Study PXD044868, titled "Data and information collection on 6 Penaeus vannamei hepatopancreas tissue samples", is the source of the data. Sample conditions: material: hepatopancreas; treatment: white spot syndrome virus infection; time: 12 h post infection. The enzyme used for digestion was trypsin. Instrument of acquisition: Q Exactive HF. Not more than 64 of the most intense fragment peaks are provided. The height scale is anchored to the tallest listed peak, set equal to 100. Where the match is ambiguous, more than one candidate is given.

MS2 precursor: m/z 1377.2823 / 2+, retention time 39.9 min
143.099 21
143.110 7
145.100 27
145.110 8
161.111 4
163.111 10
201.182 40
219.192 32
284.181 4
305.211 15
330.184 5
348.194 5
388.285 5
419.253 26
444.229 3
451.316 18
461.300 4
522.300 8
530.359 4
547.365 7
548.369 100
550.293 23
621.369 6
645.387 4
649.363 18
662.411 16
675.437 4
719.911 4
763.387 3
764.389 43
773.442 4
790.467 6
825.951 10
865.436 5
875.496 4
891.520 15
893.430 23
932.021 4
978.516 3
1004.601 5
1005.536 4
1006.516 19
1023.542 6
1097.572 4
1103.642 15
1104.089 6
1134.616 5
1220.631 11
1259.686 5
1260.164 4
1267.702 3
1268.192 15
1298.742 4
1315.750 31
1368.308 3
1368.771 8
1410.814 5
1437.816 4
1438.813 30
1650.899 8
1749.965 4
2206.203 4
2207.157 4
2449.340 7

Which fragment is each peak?
| m/z | ion |
|---|---|
| 451.316 | y(1)+ +K[+304.2054] |
| 548.369 | y(2)+ +P |
| 662.411 | y(3)+ +N |
| 790.467 | y(4)+ +Q |
| 891.520 | y(5)+ +T |
| 1004.601 | y(6)+ +I |
| 1315.750 | y(9)+ +PDV |
| 419.253 | b(1)+ +[+304.2054]-N |
| 550.293 | b(2)+ +M |
| 649.363 | b(3)+ +V |
| 764.389 | b(4)+ +D |
| 893.430 | b(5)+ +E |
| 1006.516 | b(6)+ +L |
| 1438.813 | b(7)+ +K[+304.2054] |
| 1650.899 | b(9)+ +PD |
| 825.951 | b(9)++ |
| 1749.965 | b(10)+ +V |
| 932.021 | b(11)++ +I |
| 2206.203 | b(14)+ +TQN |
| 530.359 | y(2)-H2O+ |
| 645.387 | y(3)-NH3+ |
| 773.442 | y(4)-NH3+ |
| 522.300 | a(2)+ |
| 621.369 | a(3)+ |
| 865.436 | a(5)+ |
| 978.516 | a(6)+ |
| 1410.814 | a(7)+ |
| 1368.771 | prec-NH3++ |
| 675.437 | internal ELK[+304.2054] |
| 305.211 | whole tag |

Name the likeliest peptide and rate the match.
[+304.2054]-NMVDELK[+304.2054]PDVITQNPK[+304.2054]
P(correct): 99%
Also possible: nothing close